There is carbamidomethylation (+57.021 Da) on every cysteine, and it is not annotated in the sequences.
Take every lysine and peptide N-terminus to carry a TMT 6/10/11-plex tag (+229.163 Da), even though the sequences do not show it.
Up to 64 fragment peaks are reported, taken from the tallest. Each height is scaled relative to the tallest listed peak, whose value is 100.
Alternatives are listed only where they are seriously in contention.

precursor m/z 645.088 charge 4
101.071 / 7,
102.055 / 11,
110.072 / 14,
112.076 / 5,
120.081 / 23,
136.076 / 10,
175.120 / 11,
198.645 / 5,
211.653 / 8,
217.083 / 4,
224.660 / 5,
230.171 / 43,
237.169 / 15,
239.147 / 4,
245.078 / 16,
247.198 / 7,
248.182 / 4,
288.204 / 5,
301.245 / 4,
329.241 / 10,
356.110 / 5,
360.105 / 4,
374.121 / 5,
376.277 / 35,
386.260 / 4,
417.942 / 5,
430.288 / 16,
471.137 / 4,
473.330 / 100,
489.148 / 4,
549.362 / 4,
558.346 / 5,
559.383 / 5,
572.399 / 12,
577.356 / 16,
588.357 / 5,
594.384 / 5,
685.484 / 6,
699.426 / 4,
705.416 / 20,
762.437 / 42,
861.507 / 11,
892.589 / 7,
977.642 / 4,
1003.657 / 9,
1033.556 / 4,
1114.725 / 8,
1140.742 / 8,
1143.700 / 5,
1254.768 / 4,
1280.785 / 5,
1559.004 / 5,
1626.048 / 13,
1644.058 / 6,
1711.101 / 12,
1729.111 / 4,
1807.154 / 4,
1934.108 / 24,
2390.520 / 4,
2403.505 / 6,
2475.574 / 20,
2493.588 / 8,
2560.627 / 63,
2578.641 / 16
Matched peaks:
mz,ion
473.330,y2
230.171,tag ion
762.437,b5
376.277,y1
120.081,F immonium
705.416,b4
577.356,b3
245.078,internal-DE
430.288,b2
237.169,y2(2+)
572.399,y3
102.055,E immonium
861.507,b6
329.241,b1
101.071,Q immonium
685.484,y4
356.110,internal-DEE-H2O
374.121,internal-DEE
1033.556,b8
549.362,a3
217.083,internal-DE-CO
301.245,a1
489.148,internal-DEED
360.105,internal-DED
Candidate peptides: {"VTFQGVGDEEDEDEIIVPK": "almost certain"}
Modified residues: only the fixed ones | Molecular formula: C108[13C]8H183N23[15N]2O40 | Theoretical neutral mass: 2576.3263 Da | Share of listed intensity explained: 54% | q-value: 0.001 | From protein: CD2 antigen cytoplasmic tail-binding protein 2 (CD2BP2, O95400) | Stretches of unproven order: G7-D8, E9-I15

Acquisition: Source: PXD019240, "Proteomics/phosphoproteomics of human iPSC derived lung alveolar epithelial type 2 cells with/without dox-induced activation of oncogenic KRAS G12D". Organism(s): Homo sapiens. Sample conditions: strain: iPSC line with NKX2-1 GFP and SFTPC tdTomato reporters; material: iPSC-derived alveolar epithelial type 2 cells; genotype: doxycycline-inducible KRAS G12D in AAVS1; extract: whole proteome; tmt mix: doxycycline vs vehicle. Protein cleavage by trypsin. The mass spectrometer used for acquisition was Q Exactive HF-X. Peaks come from MaxQuant's processed lists, in which most multiply charged fragments are given as 1+.